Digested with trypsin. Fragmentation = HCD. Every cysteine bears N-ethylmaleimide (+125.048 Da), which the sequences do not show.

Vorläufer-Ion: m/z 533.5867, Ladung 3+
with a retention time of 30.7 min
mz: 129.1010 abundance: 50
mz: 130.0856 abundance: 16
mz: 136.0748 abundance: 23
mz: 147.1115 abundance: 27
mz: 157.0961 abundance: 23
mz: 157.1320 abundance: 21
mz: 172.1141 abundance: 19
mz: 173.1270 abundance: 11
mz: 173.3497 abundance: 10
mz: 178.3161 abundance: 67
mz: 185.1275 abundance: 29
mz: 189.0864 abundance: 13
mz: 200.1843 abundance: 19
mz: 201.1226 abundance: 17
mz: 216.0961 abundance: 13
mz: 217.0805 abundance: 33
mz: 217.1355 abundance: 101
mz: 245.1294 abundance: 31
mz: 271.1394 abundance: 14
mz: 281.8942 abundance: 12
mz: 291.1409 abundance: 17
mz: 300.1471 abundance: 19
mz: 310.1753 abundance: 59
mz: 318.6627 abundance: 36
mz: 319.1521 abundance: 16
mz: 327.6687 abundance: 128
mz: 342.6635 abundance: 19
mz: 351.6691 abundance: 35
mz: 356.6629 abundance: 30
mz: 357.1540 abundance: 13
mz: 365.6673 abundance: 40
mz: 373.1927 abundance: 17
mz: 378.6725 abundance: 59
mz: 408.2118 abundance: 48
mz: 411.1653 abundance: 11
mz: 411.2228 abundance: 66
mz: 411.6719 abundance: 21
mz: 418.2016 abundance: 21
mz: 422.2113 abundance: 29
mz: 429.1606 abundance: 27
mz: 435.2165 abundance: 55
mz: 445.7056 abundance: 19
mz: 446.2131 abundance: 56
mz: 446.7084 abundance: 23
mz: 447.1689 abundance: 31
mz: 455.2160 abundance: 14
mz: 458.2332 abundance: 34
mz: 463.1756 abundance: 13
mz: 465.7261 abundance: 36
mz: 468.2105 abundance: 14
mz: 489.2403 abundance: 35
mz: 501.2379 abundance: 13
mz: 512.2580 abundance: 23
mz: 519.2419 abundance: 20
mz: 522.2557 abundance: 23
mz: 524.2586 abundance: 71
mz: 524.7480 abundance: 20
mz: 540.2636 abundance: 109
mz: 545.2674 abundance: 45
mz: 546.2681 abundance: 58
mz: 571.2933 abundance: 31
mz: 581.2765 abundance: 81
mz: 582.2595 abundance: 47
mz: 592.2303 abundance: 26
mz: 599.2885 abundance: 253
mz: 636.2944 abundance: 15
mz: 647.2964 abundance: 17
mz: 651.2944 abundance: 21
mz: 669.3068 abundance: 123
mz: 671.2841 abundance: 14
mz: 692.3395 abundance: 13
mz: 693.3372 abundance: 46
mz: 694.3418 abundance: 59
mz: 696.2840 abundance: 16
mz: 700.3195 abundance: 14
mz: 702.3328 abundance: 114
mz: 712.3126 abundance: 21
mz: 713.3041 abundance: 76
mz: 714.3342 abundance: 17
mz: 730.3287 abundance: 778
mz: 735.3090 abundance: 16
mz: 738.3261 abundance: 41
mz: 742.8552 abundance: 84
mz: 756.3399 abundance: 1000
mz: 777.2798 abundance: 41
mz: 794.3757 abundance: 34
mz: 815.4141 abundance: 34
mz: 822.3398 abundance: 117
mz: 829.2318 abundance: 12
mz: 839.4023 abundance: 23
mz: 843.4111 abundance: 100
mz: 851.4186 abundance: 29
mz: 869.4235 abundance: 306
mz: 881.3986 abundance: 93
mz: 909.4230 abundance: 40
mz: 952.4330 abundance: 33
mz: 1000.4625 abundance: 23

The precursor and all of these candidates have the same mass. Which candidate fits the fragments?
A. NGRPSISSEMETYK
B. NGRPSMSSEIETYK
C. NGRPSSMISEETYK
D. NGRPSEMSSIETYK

Select C (NGRPSSMISEETYK). b and y ions that find a matching peak: 8 for A, 12 for B, 20 for C and 8 for D.

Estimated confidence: 99%
Assignments: 147.1115 = y1+ | 310.1753 = y2+ | 411.2228 = y3+ | 540.2636 = y4+ | 669.3068 = y5+ | 756.3399 = y6+ | 378.6725 = y6++ | 869.4235 = y7+ | 435.2165 = y7++ | 1000.4625 = y8+ | 636.2944 = y11++ | 742.8552 = y13++ | 512.2580 = b5+ | 599.2885 = b6+ | 300.1471 = b6++ | 730.3287 = b7+ | 365.6673 = b7++ | 843.4111 = b8+ | 422.2113 = b8++ | 465.7261 = b9++ | 129.1010 = y1-H2O+ | 130.0856 = y1-NH3+ | 522.2557 = y4-H2O+ | 651.2944 = y5-H2O+ | 738.3261 = y6-H2O+ | 851.4186 = y7-H2O+ | 581.2765 = b6-H2O+ | 582.2595 = b6-NH3+ | 291.1409 = b6-H2O++ | 712.3126 = b7-H2O+ | 713.3041 = b7-NH3+ | 356.6629 = b7-H2O++ | 357.1540 = b7-NH3++ | 571.2933 = a6+ | 702.3328 = a7+ | 815.4141 = a8+ | 173.1270 = IS-CO internal | 189.0864 = SE-CO internal | 201.1226 = IS internal | 217.0805 = SE internal | 217.1355 = MI-CO internal | 245.1294 = MI internal | 447.1689 = SEET internal | 136.0748 = imm(Y)
Further peaks fit a co-eluting peptide: GVNTFSPEGR, charge 2, m/z 532.26; its peaks: 157.0961 = b2+ | 271.1394 = b3+ | 458.2332 = y4+ | 545.2674 = y5+ | 692.3395 = y6+